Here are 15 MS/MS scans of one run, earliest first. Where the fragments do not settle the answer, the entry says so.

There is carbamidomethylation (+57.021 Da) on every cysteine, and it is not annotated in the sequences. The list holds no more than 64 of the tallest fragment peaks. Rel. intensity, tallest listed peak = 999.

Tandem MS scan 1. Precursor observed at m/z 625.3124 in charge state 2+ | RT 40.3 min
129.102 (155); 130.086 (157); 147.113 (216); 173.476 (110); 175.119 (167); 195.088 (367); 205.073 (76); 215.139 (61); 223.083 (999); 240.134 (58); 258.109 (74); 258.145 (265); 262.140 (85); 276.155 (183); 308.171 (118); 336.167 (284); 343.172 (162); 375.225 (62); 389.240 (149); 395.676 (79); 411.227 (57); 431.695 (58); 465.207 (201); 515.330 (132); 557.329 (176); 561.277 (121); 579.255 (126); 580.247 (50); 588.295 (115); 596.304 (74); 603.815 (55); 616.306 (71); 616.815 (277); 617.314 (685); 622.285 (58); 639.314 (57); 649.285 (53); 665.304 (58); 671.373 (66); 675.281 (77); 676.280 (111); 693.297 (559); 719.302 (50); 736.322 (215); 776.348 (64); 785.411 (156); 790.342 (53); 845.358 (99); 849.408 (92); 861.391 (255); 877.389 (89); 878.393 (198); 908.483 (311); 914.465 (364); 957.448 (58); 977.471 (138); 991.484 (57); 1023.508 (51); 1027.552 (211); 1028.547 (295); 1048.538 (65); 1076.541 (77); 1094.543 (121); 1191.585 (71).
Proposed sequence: [+27.9949]-GHLENNPALEK, highly likely, 90%
PTMs: formylation on the N-terminus | Precursor mass error: +0.3 ppm | Share of listed intensity explained: 56% | Backbone bonds with an ion: 9 of 10 | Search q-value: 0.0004 | Observed mass: 1248.610 Da
Annotated peaks: 129.102 = y1-H2O | 130.086 = y1-NH3 | 147.113 = y1 | 195.088 = a2 | 205.073 = b2-H2O | 223.083 = b2 | 258.145 = y2-H2O | 276.155 = y2 | 308.171 = a3 | 336.167 = b3 | 389.240 = y3 | 395.676 = b7 2+ | 411.227 = internal PALE | 465.207 = b4 | 557.329 = y5 | 579.255 = b5 | 616.306 = precursor-H2O 2+ | 665.304 = a6 | 671.373 = y6 | 675.281 = b6-H2O | 676.280 = b6-NH3 | 693.297 = b6 | 785.411 = y7 | 790.342 = b7 | 861.391 = b8 | 914.465 = y8 | 957.448 = b9-NH3 | 1027.552 = y9

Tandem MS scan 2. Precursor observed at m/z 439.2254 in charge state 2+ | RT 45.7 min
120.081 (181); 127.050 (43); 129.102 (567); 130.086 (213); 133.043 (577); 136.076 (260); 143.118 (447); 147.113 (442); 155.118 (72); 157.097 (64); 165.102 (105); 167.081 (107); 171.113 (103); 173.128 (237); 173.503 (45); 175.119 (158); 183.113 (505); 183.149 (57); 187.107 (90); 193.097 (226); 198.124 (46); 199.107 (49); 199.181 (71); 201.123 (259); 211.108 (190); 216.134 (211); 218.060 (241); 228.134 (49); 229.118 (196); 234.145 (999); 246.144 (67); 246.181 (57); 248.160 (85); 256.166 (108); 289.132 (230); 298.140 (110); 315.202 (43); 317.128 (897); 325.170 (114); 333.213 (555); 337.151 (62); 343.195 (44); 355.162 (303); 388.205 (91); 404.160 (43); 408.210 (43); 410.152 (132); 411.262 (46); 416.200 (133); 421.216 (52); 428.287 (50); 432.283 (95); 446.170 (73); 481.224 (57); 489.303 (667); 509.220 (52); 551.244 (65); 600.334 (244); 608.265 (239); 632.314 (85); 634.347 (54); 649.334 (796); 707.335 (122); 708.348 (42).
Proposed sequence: [+27.9949]-TVCGVVSK, highly likely, 85%; something unlisted, less likely, 15%
PTMs: formylation on the N-terminus | Precursor mass error: -1.4 ppm | Share of listed intensity explained: 56% | Backbone bonds with an ion: 6 of 7 | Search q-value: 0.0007 | Observed mass: 876.436 Da
Annotated peaks: 129.102 = y1-H2O | 130.086 = y1-NH3 | 133.043 = imm C(cam) | 147.113 = y1 | 201.123 = a2 | 211.108 = b2-H2O | 216.134 = y2-H2O | 229.118 = b2 | 234.145 = y2 | 256.166 = internal GVV | 315.202 = y3-H2O | 317.128 = internal VCG | 325.170 = y6 2+ | 333.213 = y3 | 343.195 = internal GVVS | 432.283 = y4 | 446.170 = b4 | 489.303 = y5 | 649.334 = y6

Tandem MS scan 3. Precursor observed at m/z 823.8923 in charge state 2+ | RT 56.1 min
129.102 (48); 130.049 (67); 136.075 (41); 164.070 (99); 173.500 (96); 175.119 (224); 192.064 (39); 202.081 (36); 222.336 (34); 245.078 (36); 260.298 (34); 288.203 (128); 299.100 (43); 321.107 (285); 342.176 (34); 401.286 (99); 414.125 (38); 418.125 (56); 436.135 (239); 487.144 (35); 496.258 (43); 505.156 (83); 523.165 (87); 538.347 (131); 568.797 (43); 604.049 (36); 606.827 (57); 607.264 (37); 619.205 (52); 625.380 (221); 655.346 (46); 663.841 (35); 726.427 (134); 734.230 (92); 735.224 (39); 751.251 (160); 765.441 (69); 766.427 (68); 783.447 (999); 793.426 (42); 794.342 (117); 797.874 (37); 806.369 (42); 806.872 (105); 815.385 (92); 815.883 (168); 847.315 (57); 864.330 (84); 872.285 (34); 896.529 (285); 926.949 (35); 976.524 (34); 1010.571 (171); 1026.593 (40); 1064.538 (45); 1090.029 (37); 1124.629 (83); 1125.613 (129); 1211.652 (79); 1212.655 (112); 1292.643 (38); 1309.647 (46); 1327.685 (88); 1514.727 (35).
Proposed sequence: [+27.9949]-YEDSNNLGTSHLLR, more likely than not, 75%; something unlisted, less likely, 25%
Observed mass: 1645.770 Da
Annotated peaks: 136.075 = imm Y | 164.070 = a1 | 175.119 = y1 | 192.064 = b1 | 202.081 = internal SN | 245.078 = internal ED | 288.203 = y2 | 321.107 = b2 | 342.176 = internal NNL | 401.286 = y3 | 418.125 = b3-H2O | 436.135 = b3 | 505.156 = b4-H2O | 523.165 = b4 | 538.347 = y4 | 619.205 = b5-H2O | 625.380 = y5 | 663.841 = y12 2+ | 726.427 = y6 | 734.230 = b6-NH3 | 751.251 = b6 | 765.441 = y7-H2O | 766.427 = y7-NH3 | 783.447 = y7 | 815.385 = precursor-NH3 2+ | 815.883 = precursor-NH3 2+ isotope | 847.315 = b7-NH3 | 864.330 = b7 | 896.529 = y8 | 1010.571 = y9 | 1124.629 = y10 | 1211.652 = y11 | 1212.655 = y11 isotope | 1309.647 = y12-NH3

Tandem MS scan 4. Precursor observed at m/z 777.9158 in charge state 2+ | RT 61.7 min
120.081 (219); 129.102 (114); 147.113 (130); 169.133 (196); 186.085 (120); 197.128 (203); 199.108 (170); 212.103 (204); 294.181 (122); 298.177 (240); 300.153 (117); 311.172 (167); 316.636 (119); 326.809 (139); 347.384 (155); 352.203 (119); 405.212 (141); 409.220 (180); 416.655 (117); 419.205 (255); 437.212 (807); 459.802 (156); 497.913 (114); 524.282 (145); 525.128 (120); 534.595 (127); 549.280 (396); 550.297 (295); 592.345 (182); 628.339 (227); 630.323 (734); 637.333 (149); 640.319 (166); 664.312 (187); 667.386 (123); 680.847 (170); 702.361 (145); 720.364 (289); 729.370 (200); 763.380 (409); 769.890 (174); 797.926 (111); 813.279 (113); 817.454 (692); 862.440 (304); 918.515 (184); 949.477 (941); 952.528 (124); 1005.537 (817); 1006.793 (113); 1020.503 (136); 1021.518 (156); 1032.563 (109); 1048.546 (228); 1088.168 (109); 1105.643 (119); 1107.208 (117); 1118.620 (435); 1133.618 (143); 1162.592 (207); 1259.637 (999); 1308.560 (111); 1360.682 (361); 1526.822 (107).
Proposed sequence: [+27.9949]-VATHLSTPQGLQFK, highly likely, 85%; something unlisted, less likely, 15%
PTMs: formylation on the N-terminus | Precursor mass error: -2.0 ppm | Share of listed intensity explained: 38% | Backbone bonds with an ion: 10 of 13 | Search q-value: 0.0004 | Observed mass: 1553.817 Da
Annotated peaks: 120.081 = imm F | 129.102 = y1-H2O | 147.113 = y1 | 199.108 = b2 | 294.181 = y2 | 300.153 = b3 | 405.212 = y3-NH3 | 409.220 = a4 | 419.205 = b4-H2O | 437.212 = b4 | 524.282 = internal PQGLQ | 550.297 = b5 | 592.345 = y5 | 628.339 = y11 2+ | 637.333 = b6 | 720.364 = b7-H2O | 817.454 = y7 | 918.515 = y8 | 1005.537 = y9 | 1020.503 = b10 | 1118.620 = y10

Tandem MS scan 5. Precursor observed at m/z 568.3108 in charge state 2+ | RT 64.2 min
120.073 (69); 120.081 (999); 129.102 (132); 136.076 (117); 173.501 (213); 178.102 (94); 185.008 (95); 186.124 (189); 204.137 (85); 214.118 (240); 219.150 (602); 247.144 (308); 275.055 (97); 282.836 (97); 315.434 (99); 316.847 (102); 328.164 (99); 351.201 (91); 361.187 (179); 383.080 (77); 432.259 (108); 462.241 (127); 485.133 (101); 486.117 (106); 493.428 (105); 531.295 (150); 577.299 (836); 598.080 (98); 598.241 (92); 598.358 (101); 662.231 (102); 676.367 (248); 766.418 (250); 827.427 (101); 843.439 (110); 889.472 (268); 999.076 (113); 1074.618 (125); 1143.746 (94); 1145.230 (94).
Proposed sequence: FVNVVPT[+27.9949]FGK, highly likely, 90%
PTMs: formylation on T7 | Precursor mass error: -0.3 ppm | Share of listed intensity explained: 59% | Backbone bonds with an ion: 6 of 9 | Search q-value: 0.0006 | Observed mass: 1134.607 Da
Annotated peaks: 120.081 = imm F | 129.102 = y1-H2O | 186.124 = y2-H2O | 204.137 = y2 | 214.118 = internal VN | 219.150 = a2 | 247.144 = b2 | 351.201 = y3 | 361.187 = b3 | 462.241 = y4-H2O | 577.299 = y5 | 676.367 = y6 | 889.472 = y8

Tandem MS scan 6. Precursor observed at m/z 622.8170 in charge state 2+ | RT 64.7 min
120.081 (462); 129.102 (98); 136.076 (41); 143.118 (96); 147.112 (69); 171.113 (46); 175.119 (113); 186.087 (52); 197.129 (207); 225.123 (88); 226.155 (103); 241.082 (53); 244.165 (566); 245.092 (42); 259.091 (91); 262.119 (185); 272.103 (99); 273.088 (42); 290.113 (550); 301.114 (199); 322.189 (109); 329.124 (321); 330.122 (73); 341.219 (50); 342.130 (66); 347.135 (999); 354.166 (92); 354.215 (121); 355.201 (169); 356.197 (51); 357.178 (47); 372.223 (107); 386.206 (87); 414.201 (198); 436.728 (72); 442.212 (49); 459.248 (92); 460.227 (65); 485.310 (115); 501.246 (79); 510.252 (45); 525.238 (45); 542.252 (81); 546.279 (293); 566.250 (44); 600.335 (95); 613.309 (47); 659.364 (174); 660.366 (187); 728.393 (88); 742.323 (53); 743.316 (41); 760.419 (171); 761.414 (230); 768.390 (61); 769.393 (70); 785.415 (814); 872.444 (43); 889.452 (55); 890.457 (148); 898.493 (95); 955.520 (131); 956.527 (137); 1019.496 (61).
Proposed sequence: [+27.9949]-NFGIGQDIQPK, more likely than not, 70%; something unlisted, less likely, 30%
Observed mass: 1243.619 Da
Annotated peaks: 120.081 = imm F | 129.102 = y1-H2O | 143.118 = internal GI-CO | 147.112 = y1 | 171.113 = internal GI | 186.087 = internal GQ | 226.155 = y2-H2O | 244.165 = y2 | 262.119 = a2 | 272.103 = b2-H2O | 273.088 = b2-NH3 | 290.113 = b2 | 301.114 = internal GQD | 329.124 = b3-H2O | 347.135 = b3 | 354.215 = y3-H2O | 355.201 = y3-NH3 | 357.178 = internal QDI | 372.223 = y3 | 414.201 = internal IGQD | 442.212 = b4-H2O | 485.310 = y4 | 600.335 = y5 | 728.393 = y6 | 768.390 = y7-NH3 | 785.415 = y7 | 898.493 = y8 | 955.520 = y9 | 956.527 = y9 isotope

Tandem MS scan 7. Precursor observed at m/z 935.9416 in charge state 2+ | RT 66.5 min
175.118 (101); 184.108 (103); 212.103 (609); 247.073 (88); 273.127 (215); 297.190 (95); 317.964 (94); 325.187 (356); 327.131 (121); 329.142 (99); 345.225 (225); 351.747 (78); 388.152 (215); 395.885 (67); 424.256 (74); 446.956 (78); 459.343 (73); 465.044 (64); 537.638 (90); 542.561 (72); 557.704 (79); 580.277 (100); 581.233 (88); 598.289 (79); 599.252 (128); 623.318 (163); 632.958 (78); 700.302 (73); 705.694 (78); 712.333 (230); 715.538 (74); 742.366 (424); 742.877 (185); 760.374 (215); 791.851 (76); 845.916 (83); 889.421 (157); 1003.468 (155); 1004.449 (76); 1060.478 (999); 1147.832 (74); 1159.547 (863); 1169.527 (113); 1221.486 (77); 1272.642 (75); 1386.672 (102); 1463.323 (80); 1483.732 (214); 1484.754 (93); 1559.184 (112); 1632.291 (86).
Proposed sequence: [+27.9949]-IMDPNIVGNEHYDVAR, highly likely, 85%; something unlisted, less likely, 15%
PTMs: formylation on the N-terminus | Precursor mass error: +0.4 ppm | Share of listed intensity explained: 72% | Backbone bonds with an ion: 12 of 15 | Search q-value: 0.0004 | Observed mass: 1869.869 Da
Annotated peaks: 175.118 = y1 | 184.108 = internal PN-CO | 212.103 = internal PN | 247.073 = internal MD | 273.127 = b2 | 325.187 = internal PNI | 327.131 = internal DPN | 345.225 = y3 | 388.152 = b3 | 424.256 = internal PNIV | 580.277 = y10 2+ | 581.233 = b5-H2O | 599.252 = b5 | 623.318 = y5 | 712.333 = b6 | 742.366 = y13 2+ | 760.374 = y6 | 889.421 = y7 | 1003.468 = y8 | 1060.478 = y9 | 1159.547 = y10 | 1272.642 = y11 | 1386.672 = y12 | 1483.732 = y13

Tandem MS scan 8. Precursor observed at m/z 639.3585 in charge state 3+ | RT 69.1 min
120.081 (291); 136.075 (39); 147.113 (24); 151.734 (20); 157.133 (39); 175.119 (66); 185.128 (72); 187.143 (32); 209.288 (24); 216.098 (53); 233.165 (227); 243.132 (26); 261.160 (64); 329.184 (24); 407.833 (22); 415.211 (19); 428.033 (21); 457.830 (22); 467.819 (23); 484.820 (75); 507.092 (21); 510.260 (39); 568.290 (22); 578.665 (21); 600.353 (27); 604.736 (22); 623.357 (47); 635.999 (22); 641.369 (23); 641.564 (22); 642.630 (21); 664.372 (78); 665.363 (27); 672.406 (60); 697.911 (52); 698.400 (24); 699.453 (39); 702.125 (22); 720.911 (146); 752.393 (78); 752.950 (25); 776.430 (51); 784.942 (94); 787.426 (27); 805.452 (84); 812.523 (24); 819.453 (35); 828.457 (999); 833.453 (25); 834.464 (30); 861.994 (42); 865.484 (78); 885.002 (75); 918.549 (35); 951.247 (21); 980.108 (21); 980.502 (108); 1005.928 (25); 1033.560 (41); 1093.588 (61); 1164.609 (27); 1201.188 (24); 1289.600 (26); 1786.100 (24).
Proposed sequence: FLSQIES[+27.9949]DRLALLQVR, highly likely, 85%; something unlisted, less likely, 15%
PTMs: formylation on S7 | Precursor mass error: +0.5 ppm | Share of listed intensity explained: 61% | Backbone bonds with an ion: 8 of 15 | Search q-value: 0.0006 | Observed mass: 1915.054 Da
Annotated peaks: 120.081 = imm F | 157.133 = internal LA-CO | 175.119 = y1 | 185.128 = internal LA | 216.098 = internal SQ | 233.165 = a2 | 243.132 = internal IE | 261.160 = b2 | 329.184 = internal LSQ | 484.820 = y8 2+ | 664.372 = y11 2+ | 699.453 = y6 | 720.911 = y12 2+ | 776.430 = y13-NH3 2+ | 784.942 = y13 2+ | 819.453 = y14-H2O 2+ | 828.457 = y14 2+ | 885.002 = y15 2+

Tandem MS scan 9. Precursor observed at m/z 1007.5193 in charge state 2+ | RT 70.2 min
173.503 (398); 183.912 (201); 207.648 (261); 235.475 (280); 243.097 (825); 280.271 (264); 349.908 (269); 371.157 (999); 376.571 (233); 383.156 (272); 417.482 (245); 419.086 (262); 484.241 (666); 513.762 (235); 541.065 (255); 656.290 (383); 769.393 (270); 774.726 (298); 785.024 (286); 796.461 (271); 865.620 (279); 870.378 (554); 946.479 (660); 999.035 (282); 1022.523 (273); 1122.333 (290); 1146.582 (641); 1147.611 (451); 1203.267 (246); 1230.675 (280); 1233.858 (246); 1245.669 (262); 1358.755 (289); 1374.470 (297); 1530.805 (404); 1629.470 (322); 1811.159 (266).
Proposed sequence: [+27.9949]-DVQIGDIVTVGECRPLSK, about even, 40%; something unlisted, about even, 60%
Observed mass: 2013.024 Da
Annotated peaks: 243.097 = b2 | 371.157 = b3 | 484.241 = b4 | 656.290 = b6 | 946.479 = y8 | 1146.582 = y10 | 1245.669 = y11 | 1358.755 = y12 | 1530.805 = y14

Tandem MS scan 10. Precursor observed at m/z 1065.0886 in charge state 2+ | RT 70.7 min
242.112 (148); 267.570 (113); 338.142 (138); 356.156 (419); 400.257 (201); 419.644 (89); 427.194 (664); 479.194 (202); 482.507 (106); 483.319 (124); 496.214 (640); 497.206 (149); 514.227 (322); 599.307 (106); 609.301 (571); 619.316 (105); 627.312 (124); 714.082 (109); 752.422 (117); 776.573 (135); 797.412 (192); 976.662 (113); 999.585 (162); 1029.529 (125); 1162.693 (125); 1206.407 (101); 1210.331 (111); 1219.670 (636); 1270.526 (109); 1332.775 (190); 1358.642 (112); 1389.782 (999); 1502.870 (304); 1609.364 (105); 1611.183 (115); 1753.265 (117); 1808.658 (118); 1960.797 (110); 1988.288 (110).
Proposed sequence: [+27.9949]-VNNASLIGLGYTQTLRPGVK, highly likely, 90%
PTMs: formylation on the N-terminus | Precursor mass error: -0.7 ppm | Share of listed intensity explained: 69% | Backbone bonds with an ion: 10 of 19 | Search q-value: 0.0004 | Observed mass: 2128.163 Da
Annotated peaks: 242.112 = b2 | 338.142 = b3-H2O | 356.156 = b3 | 400.257 = y4 | 427.194 = b4 | 496.214 = b5-H2O | 497.206 = b5-NH3 | 514.227 = b5 | 609.301 = b6-H2O | 627.312 = b6 | 797.412 = b8 | 999.585 = y9 | 1219.670 = y11 | 1332.775 = y12 | 1389.782 = y13 | 1502.870 = y14

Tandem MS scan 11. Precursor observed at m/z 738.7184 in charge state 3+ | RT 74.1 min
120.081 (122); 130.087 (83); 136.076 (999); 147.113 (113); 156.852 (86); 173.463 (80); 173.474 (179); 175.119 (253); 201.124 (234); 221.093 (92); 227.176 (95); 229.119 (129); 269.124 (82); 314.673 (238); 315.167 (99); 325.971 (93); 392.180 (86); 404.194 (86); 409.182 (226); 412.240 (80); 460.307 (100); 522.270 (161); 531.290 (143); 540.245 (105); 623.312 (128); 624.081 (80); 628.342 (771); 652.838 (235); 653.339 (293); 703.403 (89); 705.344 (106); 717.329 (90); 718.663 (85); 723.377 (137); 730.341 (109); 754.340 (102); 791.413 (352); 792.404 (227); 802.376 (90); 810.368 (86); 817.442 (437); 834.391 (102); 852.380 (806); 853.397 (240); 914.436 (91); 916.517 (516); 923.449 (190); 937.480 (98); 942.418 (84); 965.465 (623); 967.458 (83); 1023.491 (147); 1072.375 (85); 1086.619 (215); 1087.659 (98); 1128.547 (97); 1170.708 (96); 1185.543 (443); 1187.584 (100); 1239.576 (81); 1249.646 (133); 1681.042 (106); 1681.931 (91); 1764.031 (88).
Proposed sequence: [+27.9949]-VGSHITGGDIYGIVNENSLIK, about even, 55%; VGS[+27.9949]HITGGDIYGIVNENSLIK, less likely, 20%; something unlisted, less likely, 25%
The peaks do not settle the modification site.
Observed mass: 2213.133 Da
Annotated peaks (top candidate): 130.087 = y1-NH3 | 136.076 = imm Y | 147.113 = y1 | 201.124 = internal SL | 221.093 = internal YG | 227.176 = internal LI | 229.119 = internal DI | 315.167 = internal NSL | 392.180 = internal DIY | 409.182 = b4 | 460.307 = y4 | 522.270 = b5 | 623.312 = b6 | 703.403 = y6 | 817.442 = y7 | 834.391 = b9-H2O | 852.380 = b9 | 916.517 = y8 | 937.480 = a10 | 965.465 = b10 | 1086.619 = y10 | 1128.547 = b11 | 1185.543 = b12

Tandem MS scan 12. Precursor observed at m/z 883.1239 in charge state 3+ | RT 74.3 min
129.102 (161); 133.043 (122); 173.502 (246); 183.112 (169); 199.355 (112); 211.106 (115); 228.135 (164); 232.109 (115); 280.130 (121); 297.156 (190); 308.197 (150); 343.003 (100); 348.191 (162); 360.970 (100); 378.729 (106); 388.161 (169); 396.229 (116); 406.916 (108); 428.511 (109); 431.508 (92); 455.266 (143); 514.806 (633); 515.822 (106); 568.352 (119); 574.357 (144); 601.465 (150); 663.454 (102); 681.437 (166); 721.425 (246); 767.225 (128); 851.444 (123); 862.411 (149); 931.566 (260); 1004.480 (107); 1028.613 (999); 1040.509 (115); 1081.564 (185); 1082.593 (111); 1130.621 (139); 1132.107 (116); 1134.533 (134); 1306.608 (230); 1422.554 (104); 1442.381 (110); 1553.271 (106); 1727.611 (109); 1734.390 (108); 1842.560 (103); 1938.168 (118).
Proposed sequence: LNCVNTFREN[+0.9840]GIAEPPIFLLSNK, highly likely, 85%; LNCVN[+0.9840]TFRENGIAEPPIFLLSNK, less likely, 5%
PTMs: deamidation on N10 | Precursor mass error: +0.9 ppm | Share of listed intensity explained: 53% | Backbone bonds with an ion: 9 of 22 | Observed mass: 2646.350 Da
Annotated peaks (top candidate): 129.102 = y1-H2O | 133.043 = imm C(cam) | 211.106 = b2-NH3 | 228.135 = b2 | 308.197 = internal PPI | 348.191 = y3 | 388.161 = b3 | 455.266 = internal PPIF | 514.806 = y9 2+ | 568.352 = internal PPIFL | 574.357 = y5 | 681.437 = internal PPIFLL | 721.425 = y6 | 931.566 = y8 | 1028.613 = y9 | 1130.621 = y20 2+ | 1134.533 = b9 | 1306.608 = b11

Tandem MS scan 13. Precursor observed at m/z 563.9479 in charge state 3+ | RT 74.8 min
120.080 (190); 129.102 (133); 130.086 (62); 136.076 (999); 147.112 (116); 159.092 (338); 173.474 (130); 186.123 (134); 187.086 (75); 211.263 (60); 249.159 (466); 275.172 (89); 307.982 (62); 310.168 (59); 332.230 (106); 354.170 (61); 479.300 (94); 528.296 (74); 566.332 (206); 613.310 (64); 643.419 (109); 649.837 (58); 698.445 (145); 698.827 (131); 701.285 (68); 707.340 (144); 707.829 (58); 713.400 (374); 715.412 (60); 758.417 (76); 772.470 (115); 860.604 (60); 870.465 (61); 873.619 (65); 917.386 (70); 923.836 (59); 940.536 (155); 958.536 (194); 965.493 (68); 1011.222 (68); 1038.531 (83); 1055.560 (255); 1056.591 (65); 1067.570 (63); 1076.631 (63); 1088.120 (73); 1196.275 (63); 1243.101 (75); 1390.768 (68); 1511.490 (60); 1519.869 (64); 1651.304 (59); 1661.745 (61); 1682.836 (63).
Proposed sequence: YLN[+0.9840]GWDNIFSFGKK, highly likely, 90%
PTMs: deamidation on N3 | Precursor mass error: +1.2 ppm | Share of listed intensity explained: 60% | Backbone bonds with an ion: 9 of 13 | Observed mass: 1688.822 Da
Annotated peaks: 120.080 = imm F | 129.102 = y1-H2O | 130.086 = y1-NH3 | 136.076 = imm Y | 147.112 = y1 | 159.092 = imm W | 186.123 = internal GK | 249.159 = a2 | 332.230 = y3 | 479.300 = y4 | 566.332 = y5 | 649.837 = y11 2+ | 698.827 = y12-NH3 2+ | 707.340 = y12 2+ | 713.400 = y6 | 940.536 = y8 | 1038.531 = y9-NH3 | 1055.560 = y9

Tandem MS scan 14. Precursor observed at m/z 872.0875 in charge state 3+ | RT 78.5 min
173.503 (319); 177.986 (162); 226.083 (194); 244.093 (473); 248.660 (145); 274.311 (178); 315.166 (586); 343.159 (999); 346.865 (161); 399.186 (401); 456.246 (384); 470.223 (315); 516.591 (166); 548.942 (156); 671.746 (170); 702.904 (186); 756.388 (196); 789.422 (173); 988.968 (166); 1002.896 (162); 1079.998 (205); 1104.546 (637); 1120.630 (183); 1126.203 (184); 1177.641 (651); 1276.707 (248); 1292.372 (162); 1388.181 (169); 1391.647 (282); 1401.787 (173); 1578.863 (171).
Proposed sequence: [+27.9949]-TNVLYELAQYASEPSEQEHLHK, about even, 40%; something unlisted, about even, 60%
Observed mass: 2613.241 Da
Annotated peaks: 226.083 = b2-H2O | 244.093 = b2 | 315.166 = a3 | 343.159 = b3 | 456.246 = b4 | 1079.998 = y18 2+ | 1104.546 = y9 | 1391.647 = y12

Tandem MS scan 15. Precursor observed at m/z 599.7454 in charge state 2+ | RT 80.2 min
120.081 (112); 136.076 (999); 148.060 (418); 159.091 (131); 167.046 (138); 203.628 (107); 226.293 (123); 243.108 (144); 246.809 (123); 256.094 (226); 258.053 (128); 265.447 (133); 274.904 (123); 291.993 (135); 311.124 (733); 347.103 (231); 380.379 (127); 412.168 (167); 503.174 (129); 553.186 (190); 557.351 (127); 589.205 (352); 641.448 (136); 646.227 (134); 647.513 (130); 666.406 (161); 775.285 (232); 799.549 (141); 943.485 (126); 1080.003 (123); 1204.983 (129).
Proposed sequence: [+27.9949]-SCAQNWIYE, highly likely, 90%
PTMs: formylation on the N-terminus | Precursor mass error: +0.1 ppm | Share of listed intensity explained: 53% | Backbone bonds with an ion: 5 of 8 | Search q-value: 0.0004 | Observed mass: 1197.476 Da
Annotated peaks: 136.076 = imm Y | 148.060 = y1 | 159.091 = imm W | 243.108 = internal QN | 258.053 = b2-H2O | 311.124 = y2 | 347.103 = b3 | 589.205 = b5 | 775.285 = b6

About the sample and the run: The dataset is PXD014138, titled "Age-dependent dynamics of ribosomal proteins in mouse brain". The sample comes from Mus musculus. Recorded for this sample: strain: CD-1 IGS. Digested with trypsin. Data were collected on Orbitrap Fusion.